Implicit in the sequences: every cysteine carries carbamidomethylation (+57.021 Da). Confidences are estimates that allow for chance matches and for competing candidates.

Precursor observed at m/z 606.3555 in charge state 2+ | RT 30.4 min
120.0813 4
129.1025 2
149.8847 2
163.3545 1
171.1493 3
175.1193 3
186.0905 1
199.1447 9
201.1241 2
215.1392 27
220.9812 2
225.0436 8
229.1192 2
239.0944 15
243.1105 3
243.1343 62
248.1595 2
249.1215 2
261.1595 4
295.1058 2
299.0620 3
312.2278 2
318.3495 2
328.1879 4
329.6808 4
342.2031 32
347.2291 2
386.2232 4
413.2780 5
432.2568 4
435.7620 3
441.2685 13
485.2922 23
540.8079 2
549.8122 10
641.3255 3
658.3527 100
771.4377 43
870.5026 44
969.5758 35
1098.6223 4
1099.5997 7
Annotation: 175.1193 [y_1]; 432.2568 [y_3]; 658.3527 [y_5]; 329.6808 [y_5^2+]; 771.4377 [y_6]; 386.2232 [y_6^2+]; 870.5026 [y_7]; 435.7620 [y_7^2+]; 969.5758 [y_8]; 485.2922 [y_8^2+]; 1098.6223 [y_9]; 549.8122 [y_9^2+]; 243.1343 [b_2]; 342.2031 [b_3]; 441.2685 [b_4]; 641.3255 [y_5-17]; 540.8079 [y_9-18^2+]; 215.1392 [a_2]; 413.2780 [a_4]; 171.1493 [int VV-28]; 199.1447 [int VV]; 201.1241 [int EV-28]; 229.1192 [int EV]; 312.2278 [int VVL]; 328.1879 [int EVV]
Top candidate: IEVVLPEKER, probability 99%
Mods: none
Formula: C54H94N14O17
Calculated mass: 1210.6921 Da
Error: +3.6 ppm
Intensity explained: 88%
Protein: Apoptosis-inducing factor 3 (AIFM3, Q96NN9)
Position in protein: 15-24
Taxon: Homo sapiens
Measured neutral mass: 1210.696 Da

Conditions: The material is from Homo sapiens. enzyme=trypsin. Fragmentation used: HCD.